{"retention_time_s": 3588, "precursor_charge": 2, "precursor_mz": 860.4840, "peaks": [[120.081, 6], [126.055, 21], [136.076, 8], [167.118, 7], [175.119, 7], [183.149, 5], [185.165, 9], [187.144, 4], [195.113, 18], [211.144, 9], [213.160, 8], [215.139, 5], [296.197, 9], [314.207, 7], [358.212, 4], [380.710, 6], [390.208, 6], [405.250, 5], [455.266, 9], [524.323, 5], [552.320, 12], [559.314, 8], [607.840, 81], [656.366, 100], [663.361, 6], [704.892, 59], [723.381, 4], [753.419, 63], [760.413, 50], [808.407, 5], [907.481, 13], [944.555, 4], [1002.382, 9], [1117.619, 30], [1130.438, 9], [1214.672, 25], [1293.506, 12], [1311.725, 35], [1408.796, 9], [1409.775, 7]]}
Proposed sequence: LTPPPPPLFPPPFFR
Posterior probability: 0.99
PTMs: none
Chemical formula: C89H126N18O17
Calculated mass: 1718.9548 Da
Precursor mass error: -0.8 ppm
Intensity explained: 80%
Cleavages seen: 9 of 14
Source protein: Acetylcholinesterase collagenic tail peptide (COLQ, Q9Y215)
Position in protein: 54-68
Organism: Homo sapiens
Precursor neutral mass: 1718.953 Da
Stretches of unproven order: L1-T2, P7-L8, P11-F14
Fragment matches: imm F 120.081, int PP-CO 167.118, y1+ 175.119, int PL-CO 183.149, a2+ 187.144, int PP 195.113, int PL 211.144, b2+ 215.139, int PLF 358.212, int PPPL 405.250, int PPLF 455.266, int PPPLF 552.320, y9++ 559.314, y10++ 607.840, y11++ 656.366, y5+ 663.361, y12++ 704.892, y13++ 753.419, y6+ 760.413, y7+ 907.481, y9+ 1117.619, y10+ 1214.672, y11+ 1311.725

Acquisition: The analysed material came from Homo sapiens. The peptide ions were fragmented by HCD.